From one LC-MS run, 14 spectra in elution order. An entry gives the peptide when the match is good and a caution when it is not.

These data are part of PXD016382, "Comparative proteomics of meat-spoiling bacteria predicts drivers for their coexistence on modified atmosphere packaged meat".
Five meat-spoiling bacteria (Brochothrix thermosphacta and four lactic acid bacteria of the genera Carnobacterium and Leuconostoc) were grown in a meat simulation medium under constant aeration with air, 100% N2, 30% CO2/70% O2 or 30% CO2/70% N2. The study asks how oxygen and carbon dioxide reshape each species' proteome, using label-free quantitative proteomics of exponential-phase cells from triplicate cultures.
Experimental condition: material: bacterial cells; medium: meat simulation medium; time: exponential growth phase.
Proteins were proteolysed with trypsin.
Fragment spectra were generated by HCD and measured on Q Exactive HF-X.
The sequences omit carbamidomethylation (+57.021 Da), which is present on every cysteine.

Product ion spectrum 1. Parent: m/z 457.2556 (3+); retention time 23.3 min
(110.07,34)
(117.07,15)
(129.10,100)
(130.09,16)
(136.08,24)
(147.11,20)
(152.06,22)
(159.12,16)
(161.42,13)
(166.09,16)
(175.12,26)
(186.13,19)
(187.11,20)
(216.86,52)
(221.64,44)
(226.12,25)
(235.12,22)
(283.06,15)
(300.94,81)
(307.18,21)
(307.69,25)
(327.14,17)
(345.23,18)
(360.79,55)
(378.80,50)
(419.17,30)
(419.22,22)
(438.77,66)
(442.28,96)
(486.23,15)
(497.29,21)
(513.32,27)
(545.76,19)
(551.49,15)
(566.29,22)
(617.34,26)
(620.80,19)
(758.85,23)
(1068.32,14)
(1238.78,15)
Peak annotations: none
Assignment: unassigned

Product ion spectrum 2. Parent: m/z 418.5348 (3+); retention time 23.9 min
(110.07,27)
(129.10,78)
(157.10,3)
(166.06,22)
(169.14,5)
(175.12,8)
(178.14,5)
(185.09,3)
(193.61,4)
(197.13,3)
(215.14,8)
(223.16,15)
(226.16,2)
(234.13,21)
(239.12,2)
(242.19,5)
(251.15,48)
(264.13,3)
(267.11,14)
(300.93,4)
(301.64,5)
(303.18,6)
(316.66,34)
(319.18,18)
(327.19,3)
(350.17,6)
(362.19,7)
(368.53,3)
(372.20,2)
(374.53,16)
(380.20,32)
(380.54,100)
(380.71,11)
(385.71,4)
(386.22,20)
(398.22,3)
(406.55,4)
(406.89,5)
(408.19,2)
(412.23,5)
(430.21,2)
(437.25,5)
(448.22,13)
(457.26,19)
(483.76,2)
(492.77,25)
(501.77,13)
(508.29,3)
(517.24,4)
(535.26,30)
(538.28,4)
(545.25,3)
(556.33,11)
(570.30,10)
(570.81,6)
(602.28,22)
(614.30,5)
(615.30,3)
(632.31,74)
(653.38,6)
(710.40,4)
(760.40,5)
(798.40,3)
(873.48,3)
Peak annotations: none
Assignment: no reliable match

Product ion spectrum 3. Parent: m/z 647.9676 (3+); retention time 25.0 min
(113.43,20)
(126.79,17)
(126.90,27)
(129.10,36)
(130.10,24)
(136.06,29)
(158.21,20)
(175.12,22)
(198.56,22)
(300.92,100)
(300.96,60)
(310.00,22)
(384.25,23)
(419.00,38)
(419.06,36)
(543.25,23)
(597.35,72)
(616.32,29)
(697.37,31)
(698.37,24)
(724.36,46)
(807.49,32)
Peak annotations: none
Assignment: no reliable match

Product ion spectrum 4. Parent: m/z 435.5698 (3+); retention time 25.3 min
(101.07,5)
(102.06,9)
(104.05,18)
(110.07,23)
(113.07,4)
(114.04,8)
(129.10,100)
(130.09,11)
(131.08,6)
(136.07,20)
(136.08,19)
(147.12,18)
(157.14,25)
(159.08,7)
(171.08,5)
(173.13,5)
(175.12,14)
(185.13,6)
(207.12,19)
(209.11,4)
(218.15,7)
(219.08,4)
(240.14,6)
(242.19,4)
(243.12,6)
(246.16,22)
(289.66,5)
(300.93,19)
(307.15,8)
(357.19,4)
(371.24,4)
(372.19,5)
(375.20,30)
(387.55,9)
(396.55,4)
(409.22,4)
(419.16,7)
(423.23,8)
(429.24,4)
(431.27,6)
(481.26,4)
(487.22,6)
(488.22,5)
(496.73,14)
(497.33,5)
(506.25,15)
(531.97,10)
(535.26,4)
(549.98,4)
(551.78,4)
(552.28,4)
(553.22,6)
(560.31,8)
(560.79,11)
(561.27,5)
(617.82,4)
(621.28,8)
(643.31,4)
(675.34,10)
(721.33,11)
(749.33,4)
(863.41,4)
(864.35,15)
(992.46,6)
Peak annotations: 147.12 (y1 +K); 431.27 (y4 +NGI); 560.31 (y5 +E); 675.34 (y6 +D); 863.41 (y8 +TS); 992.46 (y9 +E); 496.73 (y9^2+); 560.79 (y10^2+ +K); 185.13 (b2 +AL); 129.10 (y1-H2O); 130.09 (y1-NH3); 242.19 (y2-H2O); 488.22 (y9-NH3^2+); 551.78 (y10-H2O^2+); 552.28 (y10-NH3^2+); 157.14 (a2); 102.06 (E immonium)
Assignment: ALKETSDENGIK (strong, 90%)
Molecular formula: C54H93N15O22
Organism: Brochothrix thermosphacta

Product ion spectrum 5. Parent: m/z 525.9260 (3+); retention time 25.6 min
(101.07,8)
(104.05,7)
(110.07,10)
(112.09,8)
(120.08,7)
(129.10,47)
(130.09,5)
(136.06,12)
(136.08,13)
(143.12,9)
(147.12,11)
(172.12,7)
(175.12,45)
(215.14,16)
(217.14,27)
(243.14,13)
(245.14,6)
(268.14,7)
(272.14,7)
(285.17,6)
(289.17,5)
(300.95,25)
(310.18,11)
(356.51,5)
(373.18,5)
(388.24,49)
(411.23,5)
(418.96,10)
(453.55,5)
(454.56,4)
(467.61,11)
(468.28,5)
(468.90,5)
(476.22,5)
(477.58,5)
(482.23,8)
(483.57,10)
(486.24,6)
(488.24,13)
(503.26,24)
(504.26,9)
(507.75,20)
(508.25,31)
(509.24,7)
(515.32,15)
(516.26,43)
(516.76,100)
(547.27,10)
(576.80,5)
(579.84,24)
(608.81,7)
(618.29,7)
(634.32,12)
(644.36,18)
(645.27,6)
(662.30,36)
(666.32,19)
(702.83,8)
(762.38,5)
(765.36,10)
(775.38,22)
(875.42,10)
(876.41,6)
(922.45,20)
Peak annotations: none
Assignment: no reliable match

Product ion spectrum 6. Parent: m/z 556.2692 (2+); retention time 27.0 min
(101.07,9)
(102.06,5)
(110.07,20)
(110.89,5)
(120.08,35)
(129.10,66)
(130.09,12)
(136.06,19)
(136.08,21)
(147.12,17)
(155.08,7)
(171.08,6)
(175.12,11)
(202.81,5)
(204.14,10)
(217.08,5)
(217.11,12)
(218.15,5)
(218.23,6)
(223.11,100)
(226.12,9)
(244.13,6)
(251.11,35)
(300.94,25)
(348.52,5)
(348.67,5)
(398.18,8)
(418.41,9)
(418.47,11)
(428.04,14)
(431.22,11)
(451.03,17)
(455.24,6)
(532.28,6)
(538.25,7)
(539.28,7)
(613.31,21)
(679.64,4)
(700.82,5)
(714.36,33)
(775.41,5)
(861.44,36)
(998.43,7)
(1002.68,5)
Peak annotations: 147.12 (y1 +K); 204.14 (y2 +G); 455.24 (y4 +HN); 613.31 (y6 +GT); 714.36 (y7 +T); 861.44 (y8 +F); 431.22 (y8^2+); 251.11 (b2 +SY); 398.18 (b3 +F); 129.10 (y1-H2O); 130.09 (y1-NH3); 223.11 (a2); 110.07 (H immonium); 120.08 (F immonium); 136.08 (Y immonium)
Assignment: SYFTGTHNGK (strong, 95%)
Molecular formula: C49H70N14O16
Organism: Brochothrix thermosphacta

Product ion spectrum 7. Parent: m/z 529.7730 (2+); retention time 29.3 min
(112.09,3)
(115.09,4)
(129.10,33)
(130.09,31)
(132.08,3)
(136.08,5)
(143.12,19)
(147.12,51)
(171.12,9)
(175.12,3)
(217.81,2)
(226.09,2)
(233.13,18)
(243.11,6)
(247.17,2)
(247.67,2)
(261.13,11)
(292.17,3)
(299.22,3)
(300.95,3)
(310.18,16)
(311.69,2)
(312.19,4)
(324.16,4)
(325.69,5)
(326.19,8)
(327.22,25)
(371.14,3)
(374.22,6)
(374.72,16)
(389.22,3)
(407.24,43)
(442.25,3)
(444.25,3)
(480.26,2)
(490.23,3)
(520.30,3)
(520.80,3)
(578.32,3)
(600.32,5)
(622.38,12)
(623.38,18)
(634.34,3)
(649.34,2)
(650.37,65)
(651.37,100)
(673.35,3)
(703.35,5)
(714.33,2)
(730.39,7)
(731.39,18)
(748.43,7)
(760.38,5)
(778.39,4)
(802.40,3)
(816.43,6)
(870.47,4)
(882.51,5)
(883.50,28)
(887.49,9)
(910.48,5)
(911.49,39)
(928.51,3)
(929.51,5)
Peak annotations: 175.12 (y1 +R); 490.23 (y4 +EGE); 703.35 (y6 +NV); 816.43 (y7 +I); 243.11 (b2 +NQ); 226.09 (b2-NH3); 112.09 (R-NH3 immonium)
Assignment: NQINVEGER (weak, 40%)
Further peaks fit a co-eluting peptide: AVRPPEPYK [z=2] - 147.12 (y1); 171.12 (b2); 310.18 (y2); 327.22 (b3); 407.24 (y3); 650.37 (b6); 730.39 (y6)

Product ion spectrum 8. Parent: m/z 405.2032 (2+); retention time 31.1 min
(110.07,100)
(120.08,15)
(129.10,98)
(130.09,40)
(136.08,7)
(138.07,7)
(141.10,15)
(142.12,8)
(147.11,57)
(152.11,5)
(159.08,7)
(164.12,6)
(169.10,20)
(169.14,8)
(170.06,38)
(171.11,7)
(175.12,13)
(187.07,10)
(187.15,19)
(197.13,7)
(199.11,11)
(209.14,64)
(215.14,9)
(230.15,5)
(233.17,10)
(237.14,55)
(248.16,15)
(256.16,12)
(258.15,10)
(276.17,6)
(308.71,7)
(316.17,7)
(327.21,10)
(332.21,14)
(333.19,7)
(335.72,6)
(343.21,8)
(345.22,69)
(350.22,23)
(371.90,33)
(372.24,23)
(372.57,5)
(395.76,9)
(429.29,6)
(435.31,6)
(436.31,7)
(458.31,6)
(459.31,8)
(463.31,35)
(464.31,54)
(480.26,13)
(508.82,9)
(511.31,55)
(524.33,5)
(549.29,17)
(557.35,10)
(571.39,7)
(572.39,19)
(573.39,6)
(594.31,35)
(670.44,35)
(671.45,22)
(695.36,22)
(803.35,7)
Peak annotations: 175.12 (y1 +R); 480.26 (y4 +AYA); 594.31 (y5 +N); 136.08 (Y immonium)
Assignment: TNNAYAR (very weak, 35%)

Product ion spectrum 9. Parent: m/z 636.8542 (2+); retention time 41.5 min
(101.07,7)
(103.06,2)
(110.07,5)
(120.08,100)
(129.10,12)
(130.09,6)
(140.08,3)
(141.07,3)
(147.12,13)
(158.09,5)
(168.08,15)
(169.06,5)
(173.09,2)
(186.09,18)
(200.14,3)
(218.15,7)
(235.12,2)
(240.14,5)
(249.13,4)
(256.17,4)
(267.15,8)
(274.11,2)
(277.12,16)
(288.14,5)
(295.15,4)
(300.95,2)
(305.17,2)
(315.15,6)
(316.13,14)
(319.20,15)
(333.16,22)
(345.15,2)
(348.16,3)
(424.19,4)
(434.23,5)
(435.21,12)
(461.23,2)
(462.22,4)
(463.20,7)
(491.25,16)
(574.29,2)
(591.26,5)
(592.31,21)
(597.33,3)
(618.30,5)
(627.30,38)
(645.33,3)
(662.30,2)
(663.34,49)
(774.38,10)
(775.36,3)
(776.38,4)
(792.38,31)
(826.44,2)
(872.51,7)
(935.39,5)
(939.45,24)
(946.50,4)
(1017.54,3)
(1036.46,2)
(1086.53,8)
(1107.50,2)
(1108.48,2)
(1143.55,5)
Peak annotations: none
Assignment: unidentified

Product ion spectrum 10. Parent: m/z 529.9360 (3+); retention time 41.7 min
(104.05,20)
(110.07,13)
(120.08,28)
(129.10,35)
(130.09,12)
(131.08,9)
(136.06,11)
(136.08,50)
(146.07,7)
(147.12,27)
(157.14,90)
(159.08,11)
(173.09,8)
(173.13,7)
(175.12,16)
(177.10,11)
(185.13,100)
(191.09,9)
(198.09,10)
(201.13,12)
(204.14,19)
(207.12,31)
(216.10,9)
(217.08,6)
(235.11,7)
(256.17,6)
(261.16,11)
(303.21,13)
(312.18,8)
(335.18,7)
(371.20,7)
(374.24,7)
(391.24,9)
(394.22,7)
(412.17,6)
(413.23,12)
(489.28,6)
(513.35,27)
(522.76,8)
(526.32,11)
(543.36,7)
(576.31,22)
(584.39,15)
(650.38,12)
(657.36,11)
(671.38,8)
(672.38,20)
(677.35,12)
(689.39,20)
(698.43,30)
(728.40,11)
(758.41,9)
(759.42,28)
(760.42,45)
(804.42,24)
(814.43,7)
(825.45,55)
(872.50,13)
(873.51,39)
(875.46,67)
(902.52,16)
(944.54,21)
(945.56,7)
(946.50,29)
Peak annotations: 175.12 (y1 +R); 312.18 (y2 +H); 526.32 (y4 +TI); 657.36 (y5 +M); 728.40 (y6 +A); 825.45 (y7 +P); 413.23 (y7^2+); 191.09 (a2); 104.05 (M immonium); 110.07 (H immonium)
Assignment: MSESTNLPAMTIHR (moderate, 80%)
Further peaks fit a co-eluting peptide: ASGFNAPIVGK [z=2] - 147.12 (y1); 159.08 (b2); 204.14 (y2); 216.10 (b3); 303.21 (y3); 513.35 (y5); 584.39 (y6); 698.43 (y7); 902.52 (y9)

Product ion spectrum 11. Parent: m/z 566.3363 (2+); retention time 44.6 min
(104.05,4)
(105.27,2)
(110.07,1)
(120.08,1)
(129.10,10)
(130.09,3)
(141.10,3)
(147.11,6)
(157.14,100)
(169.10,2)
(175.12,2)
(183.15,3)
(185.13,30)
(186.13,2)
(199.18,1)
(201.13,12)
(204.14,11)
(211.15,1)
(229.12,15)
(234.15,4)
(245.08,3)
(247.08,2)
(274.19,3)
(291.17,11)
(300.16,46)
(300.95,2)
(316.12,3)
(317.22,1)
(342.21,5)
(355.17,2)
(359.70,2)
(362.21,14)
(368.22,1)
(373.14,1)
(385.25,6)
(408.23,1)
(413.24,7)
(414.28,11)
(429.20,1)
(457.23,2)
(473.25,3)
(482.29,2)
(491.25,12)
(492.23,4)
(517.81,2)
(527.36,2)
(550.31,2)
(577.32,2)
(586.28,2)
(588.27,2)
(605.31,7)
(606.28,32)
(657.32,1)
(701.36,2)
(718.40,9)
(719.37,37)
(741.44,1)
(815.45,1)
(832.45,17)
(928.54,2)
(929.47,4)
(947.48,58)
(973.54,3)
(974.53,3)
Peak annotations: 147.11 (y1 +K); 229.12 (b2 +LD); 457.23 (b4 +EV); 588.27 (b5 +M); 701.36 (b6 +L); 129.10 (y1-H2O); 130.09 (y1-NH3); 201.13 (a2); 104.05 (M immonium)
Assignment: LDEVMLKRK (very weak, 35%)
Further peaks fit a co-eluting peptide: AIDLLDEAGSK [z=2] - 185.13 (b2); 234.15 (y2); 291.17 (y3); 300.16 (b3); 362.21 (y4); 413.24 (b4); 491.25 (y5); 606.28 (y6); 719.37 (y7); 832.45 (y8); 947.48 (y9)

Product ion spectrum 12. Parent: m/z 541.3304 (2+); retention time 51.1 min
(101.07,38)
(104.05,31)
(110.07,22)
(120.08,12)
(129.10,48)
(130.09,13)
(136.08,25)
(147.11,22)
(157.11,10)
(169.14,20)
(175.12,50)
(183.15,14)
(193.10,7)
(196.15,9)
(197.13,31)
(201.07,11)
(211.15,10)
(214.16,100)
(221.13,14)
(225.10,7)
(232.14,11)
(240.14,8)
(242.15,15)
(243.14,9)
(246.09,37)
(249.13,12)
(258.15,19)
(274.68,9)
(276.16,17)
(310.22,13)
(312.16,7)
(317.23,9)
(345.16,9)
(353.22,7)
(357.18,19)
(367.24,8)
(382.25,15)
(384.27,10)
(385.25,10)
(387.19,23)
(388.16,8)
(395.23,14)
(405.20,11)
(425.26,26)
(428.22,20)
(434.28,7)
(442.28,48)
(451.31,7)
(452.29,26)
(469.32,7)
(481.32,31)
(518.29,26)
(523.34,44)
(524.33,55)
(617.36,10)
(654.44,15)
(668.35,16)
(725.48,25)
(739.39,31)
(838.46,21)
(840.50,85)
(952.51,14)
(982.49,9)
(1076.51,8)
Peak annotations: none
Assignment: no confident match

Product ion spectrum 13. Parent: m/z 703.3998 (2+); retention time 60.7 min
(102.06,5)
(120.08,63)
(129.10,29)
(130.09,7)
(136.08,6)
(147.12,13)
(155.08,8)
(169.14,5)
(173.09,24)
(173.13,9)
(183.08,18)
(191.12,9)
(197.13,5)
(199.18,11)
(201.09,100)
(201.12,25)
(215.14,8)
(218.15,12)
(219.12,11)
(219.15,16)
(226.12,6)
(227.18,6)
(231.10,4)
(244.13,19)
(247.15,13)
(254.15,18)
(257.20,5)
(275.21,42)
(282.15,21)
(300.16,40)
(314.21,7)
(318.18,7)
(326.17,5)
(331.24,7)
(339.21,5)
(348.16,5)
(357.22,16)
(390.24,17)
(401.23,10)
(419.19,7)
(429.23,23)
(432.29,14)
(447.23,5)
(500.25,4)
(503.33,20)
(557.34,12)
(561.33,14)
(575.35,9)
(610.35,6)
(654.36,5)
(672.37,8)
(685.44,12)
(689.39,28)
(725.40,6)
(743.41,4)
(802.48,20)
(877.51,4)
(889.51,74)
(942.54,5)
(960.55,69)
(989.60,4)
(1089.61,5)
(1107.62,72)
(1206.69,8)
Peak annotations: none
Assignment: not identified

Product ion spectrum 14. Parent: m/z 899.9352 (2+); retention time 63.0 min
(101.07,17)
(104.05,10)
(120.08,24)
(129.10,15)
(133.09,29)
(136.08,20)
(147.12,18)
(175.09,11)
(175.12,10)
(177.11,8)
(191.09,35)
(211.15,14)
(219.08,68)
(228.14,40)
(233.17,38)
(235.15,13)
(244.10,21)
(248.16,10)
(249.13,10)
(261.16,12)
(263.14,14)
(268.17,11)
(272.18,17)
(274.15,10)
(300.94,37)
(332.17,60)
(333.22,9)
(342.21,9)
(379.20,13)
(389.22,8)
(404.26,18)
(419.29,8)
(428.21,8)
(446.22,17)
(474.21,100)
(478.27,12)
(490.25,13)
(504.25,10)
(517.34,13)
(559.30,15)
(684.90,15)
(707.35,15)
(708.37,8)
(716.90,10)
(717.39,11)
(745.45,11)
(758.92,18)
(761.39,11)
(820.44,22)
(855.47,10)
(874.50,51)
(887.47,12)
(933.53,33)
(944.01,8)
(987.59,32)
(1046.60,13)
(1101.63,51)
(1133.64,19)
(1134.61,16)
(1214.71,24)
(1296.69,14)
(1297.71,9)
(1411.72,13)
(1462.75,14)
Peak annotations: none
Assignment: no peptide assigned